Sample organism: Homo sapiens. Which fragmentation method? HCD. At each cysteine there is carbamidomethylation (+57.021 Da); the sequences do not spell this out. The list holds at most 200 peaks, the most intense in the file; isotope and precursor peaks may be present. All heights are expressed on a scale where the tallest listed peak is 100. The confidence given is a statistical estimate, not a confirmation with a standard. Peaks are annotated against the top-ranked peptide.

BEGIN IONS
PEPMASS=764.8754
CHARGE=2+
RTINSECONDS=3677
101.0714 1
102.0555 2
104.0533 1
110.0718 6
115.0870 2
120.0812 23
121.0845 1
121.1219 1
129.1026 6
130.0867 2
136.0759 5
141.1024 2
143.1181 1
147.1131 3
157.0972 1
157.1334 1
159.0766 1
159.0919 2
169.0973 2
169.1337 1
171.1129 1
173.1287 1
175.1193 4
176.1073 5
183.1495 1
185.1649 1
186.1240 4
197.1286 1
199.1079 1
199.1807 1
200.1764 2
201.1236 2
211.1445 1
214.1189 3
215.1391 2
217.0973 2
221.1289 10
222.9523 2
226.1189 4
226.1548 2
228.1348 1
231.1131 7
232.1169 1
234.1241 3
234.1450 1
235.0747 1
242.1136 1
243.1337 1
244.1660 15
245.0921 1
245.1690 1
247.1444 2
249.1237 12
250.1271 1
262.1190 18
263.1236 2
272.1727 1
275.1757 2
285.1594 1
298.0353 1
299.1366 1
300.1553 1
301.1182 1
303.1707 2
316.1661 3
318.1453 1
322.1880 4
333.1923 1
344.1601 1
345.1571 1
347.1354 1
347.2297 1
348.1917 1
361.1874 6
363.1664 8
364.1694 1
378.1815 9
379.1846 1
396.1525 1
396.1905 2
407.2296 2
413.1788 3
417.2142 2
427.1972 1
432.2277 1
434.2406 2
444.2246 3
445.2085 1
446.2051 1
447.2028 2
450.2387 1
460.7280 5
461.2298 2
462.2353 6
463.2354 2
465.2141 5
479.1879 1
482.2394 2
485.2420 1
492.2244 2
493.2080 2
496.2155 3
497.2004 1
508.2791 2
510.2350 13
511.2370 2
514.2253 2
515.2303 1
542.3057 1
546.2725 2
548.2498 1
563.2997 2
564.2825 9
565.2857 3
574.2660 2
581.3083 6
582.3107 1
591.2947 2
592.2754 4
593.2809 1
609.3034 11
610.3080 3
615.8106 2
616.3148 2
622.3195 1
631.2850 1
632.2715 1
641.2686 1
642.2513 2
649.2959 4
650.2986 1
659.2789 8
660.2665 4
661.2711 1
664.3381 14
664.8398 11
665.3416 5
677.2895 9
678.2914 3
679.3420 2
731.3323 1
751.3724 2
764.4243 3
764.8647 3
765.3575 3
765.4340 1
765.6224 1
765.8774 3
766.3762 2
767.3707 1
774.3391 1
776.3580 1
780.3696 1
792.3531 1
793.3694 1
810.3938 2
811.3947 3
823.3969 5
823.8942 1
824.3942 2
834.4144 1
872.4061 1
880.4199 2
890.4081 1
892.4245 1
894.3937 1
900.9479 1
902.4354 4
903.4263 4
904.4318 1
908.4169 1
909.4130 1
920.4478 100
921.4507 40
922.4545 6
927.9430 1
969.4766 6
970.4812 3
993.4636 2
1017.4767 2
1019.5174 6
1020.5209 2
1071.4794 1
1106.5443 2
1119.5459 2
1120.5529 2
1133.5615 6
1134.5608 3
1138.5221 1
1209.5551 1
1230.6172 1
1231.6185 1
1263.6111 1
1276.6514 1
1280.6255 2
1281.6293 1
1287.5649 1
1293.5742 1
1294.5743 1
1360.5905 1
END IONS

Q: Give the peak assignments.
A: imm. F (120.0812) | imm. F M+1 (121.0845) | y1-H2O+ (129.1026) | y1-NH3+ (130.0867) | imm. Y (136.0759) | y1+ (147.1131) | internal-VP-CO (169.1337) | internal-NV-CO (186.1240) | internal-VP (197.1286) | internal-NV (214.1189) | a2+ (221.1289) | y2-H2O+ (226.1548) | b2-H2O+ (231.1131) | b2-H2O+ M+1 (232.1169) | internal-FN-CO (234.1241) | internal-PGS (242.1136) | y2+ (244.1660) | y2+ M+1 (245.1690) | b2+ (249.1237) | b2+ M+1 (250.1271) | internal-FN (262.1190) | internal-FN M+1 (263.1236) | internal-PGSG (299.1366) | internal-TFN-H2O (345.1571) | internal-FNV (361.1874) | internal-TFN (363.1664) | internal-TFN M+1 (364.1694) | b3-H2O+ (378.1815) | b3-H2O+ M+1 (379.1846) | b3+ (396.1905) | y3+ (407.2296) | internal-PGSGN (413.1788) | y9++ (460.7280) | y9++ M+1 (461.2298) | internal-TFNV (462.2353) | internal-TFNV M+1 (463.2354) | a4+ (482.2394) | b4-H2O+ (492.2244) | b4-NH3+ (493.2080) | y4+ (508.2791) | b4+ (510.2350) | b4+ M+1 (511.2370) | internal-PGSGNT (514.2253) | internal-PGSGNT M+1 (515.2303) | a5+ (581.3083) | a5+ M+1 (582.3107) | b5-H2O+ (591.2947) | b5-NH3+ (592.2754) | b5-NH3+ M+1 (593.2809) | b5+ (609.3034) | b5+ M+1 (610.3080) | y5+ (622.3195) | y6+ (679.3420) | y8+ (823.3969) | y8+ M+1 (824.3942) | b9-NH3+ (890.4081) | y9-H2O+ (902.4354) | y9-NH3+ (903.4263) | y9-NH3+ M+1 (904.4318) | y9+ (920.4478) | y9+ M+1 (921.4507) | y9+ M+2 (922.4545) | y10+ (1019.5174) | y10+ M+1 (1020.5209) | y11+ (1133.5615) | y11+ M+1 (1134.5608) | y12-NH3+ (1263.6111) | y12+ (1280.6255) | y12+ M+1 (1281.6293)

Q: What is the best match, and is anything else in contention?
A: FTFNVPGSGNTYPK
Certainty: 0.99
Other possibilities: none close

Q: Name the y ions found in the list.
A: y1, y2, y3, y4, y5, y6, y8, y9, y10, y11 and y12.

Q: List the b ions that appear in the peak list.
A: b2, b3, b4 and b5.

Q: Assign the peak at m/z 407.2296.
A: Ion: y3+. m/z: 407.2296. Corresponds to the last 3 residues (YPK), charge 1+.

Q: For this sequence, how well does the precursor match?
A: The computed m/z is 764.8752; the error is therefore +0.3 ppm.